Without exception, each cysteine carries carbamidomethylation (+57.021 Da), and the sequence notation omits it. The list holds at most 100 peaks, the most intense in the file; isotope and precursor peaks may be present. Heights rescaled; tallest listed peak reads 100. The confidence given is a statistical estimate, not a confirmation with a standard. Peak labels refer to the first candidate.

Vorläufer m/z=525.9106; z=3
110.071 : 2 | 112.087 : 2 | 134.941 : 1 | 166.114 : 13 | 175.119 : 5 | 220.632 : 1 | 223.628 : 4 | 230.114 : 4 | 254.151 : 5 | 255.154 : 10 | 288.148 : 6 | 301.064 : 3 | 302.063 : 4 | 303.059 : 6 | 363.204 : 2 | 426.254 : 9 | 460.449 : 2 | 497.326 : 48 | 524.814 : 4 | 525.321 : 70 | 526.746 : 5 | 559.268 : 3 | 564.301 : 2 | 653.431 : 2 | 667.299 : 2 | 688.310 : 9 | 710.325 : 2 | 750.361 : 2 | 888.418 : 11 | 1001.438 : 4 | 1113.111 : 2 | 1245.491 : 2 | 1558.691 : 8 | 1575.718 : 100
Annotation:
immonium R-NH3: 112.09
y2++: 166.11
y1: 175.12
y3++: 223.63
y4++: 288.15
b4: 559.27
b5: 688.31
y7: 888.42
b8: 1001.44
p: 1575.72
Proposed peptides:
- RICEEPTDEDRR 99%
Theoretical neutral mass: 1574.7107 Da

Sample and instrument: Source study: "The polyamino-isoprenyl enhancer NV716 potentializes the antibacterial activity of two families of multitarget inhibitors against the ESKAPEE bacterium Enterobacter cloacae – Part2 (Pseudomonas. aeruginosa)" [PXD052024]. Sample species: Pseudomonas aeruginosa BWHPSA046. Conditions of this sample: strain: PAO1; material: total cell lysate; extract: streptavidin enrichment of desthiobiotin-clicked proteins. Proteins were cut into peptides with trypsin. The mass spectrometer was Q Exactive Plus. Fragments with a clear isotope pattern were recalculated as singly charged ions.